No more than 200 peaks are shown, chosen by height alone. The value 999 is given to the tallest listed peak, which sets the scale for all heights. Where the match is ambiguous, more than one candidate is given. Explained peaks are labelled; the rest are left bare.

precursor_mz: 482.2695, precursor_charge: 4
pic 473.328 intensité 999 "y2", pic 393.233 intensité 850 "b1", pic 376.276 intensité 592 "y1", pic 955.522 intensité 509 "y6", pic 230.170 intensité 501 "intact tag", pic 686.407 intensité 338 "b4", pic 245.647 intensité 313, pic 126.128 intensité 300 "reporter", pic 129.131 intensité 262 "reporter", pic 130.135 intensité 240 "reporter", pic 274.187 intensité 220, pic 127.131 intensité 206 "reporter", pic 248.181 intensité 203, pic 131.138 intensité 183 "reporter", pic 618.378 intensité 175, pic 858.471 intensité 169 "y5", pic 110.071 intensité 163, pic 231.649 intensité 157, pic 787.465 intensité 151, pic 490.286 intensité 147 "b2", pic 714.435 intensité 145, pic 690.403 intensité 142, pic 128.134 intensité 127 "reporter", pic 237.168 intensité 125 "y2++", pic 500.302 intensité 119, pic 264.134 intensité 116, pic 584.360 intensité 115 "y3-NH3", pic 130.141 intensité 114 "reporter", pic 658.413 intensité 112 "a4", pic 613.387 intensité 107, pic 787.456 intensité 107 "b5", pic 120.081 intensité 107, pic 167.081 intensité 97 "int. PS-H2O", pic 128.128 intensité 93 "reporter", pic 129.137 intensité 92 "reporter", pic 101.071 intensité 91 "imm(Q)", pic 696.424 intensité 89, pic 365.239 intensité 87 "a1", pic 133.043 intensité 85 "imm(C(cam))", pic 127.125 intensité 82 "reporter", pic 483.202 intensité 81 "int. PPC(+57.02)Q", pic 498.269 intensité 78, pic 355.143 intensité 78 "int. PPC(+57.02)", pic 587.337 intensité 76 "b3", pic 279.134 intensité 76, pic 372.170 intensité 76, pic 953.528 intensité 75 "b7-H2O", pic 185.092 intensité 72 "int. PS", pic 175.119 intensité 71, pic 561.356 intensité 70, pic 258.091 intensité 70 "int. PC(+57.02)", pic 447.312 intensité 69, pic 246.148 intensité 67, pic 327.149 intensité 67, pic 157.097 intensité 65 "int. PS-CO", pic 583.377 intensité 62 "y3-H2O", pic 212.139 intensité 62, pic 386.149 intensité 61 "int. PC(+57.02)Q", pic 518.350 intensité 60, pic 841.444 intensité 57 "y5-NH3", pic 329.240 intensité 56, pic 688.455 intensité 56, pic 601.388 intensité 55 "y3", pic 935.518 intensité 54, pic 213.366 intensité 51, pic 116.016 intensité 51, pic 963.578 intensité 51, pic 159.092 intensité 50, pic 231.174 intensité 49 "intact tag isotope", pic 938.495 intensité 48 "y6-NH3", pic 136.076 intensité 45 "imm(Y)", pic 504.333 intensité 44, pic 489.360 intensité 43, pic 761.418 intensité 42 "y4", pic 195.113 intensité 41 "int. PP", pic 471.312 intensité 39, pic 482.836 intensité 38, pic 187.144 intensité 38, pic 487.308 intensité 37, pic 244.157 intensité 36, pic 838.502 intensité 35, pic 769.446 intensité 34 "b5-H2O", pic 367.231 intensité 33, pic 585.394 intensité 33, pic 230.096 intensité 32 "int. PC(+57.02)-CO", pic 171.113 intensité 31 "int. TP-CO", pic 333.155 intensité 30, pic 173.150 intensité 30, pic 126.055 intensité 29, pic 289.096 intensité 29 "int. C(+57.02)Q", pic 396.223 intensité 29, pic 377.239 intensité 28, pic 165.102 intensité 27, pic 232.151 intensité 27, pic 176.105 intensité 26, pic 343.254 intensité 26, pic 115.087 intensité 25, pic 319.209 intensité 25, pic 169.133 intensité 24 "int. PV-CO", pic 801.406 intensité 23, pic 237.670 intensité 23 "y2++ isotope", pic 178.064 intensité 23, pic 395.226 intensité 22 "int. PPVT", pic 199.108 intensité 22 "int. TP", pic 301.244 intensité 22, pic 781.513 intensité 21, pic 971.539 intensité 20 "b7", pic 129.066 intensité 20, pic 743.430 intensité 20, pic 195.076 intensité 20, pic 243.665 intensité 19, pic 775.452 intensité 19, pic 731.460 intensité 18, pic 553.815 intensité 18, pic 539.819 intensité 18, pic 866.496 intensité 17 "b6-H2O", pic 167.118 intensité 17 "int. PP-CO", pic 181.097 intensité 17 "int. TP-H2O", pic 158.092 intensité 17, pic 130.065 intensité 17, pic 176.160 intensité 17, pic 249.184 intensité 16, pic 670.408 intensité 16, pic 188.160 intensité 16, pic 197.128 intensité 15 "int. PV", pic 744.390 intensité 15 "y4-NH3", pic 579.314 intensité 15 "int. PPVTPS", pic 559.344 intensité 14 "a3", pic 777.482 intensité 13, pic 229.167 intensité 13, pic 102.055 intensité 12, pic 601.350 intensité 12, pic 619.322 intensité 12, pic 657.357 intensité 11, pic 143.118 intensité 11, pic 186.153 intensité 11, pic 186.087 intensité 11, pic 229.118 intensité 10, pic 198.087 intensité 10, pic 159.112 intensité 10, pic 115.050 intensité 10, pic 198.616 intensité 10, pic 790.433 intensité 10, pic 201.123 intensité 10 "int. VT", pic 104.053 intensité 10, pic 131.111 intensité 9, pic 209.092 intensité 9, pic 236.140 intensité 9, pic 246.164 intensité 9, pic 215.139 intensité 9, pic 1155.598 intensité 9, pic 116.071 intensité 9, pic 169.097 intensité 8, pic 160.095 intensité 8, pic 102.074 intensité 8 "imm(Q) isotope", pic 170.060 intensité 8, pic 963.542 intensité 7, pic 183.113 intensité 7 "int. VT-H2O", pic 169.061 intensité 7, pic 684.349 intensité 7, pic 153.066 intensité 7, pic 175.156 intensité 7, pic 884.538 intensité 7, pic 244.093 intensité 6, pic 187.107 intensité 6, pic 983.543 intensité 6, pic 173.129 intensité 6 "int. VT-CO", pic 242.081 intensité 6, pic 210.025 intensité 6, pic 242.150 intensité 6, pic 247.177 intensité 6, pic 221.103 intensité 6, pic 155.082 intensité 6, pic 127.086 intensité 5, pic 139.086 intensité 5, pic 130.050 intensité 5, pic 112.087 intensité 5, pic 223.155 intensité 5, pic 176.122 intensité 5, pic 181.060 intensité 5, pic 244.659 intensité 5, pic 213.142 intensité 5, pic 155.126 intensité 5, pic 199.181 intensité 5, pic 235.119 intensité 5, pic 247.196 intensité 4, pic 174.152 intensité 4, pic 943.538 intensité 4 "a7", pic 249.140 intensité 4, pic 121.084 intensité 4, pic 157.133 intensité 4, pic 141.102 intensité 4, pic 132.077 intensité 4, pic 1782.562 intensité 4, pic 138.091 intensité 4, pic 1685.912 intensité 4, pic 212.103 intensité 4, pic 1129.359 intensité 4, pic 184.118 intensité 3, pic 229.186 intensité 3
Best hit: (+229.16)-YPPVTPSPPC(+57.02)QPK(+229.16) [0.99]
Theoretical neutral mass: 1925.0487 Da; Share of listed intensity explained: 63%; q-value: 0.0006; Order taken from the database: P6-S7

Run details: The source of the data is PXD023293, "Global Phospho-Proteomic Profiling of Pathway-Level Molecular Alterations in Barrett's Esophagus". Sample species: Homo sapiens. Experimental condition: material: esophageal biopsy; multiplexed: Barrett's esophagus, paired adjacent normal and non-Barrett's control biopsies. The proteins were cleaved with trypsin. Measurements were performed with Q Exactive HF-X as the instrument. These are deconvoluted peaks, so an ion of higher charge, the precursor included, can appear at its 1+ m/z.